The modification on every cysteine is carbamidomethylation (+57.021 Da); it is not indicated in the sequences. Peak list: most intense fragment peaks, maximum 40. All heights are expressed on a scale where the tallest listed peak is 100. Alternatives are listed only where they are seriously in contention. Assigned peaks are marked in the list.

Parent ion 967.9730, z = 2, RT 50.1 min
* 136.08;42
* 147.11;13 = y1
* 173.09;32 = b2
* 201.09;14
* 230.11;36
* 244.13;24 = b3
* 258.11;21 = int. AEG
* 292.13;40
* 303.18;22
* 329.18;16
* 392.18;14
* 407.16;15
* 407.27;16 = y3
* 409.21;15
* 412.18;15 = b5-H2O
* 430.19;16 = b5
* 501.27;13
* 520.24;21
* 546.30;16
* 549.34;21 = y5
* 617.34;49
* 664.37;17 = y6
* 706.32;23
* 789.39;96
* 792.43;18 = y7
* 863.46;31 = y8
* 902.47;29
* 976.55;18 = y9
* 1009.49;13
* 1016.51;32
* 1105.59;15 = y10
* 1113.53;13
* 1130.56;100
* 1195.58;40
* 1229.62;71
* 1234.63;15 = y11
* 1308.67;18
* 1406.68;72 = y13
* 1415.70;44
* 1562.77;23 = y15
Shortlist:
- TAAEGVGDEELAQDAAFLK - 0.99
Elemental formula: C83H131N21O32; Precursor error: +2.3 ppm; Source protein: Ribonuclease G (GPY51_21845, A0A6L9JPX8); Location: 172-190; Observed mass: 1933.931 Da
Likely co-fragmented peptide: LDYQWVNNIGDAGSVGAR (2+, m/z 967.97): y3 303.18, b3 392.18, b4 520.24, y6 546.30, y7 617.34, b5 706.32, y9 789.39, y10 902.47, y11 1016.51, y12 1130.56, y13 1229.62, y14 1415.70

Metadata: Sampled organism(s): Photorhabdus laumondii. Digested with trypsin. The mass spectrometer was Q Exactive.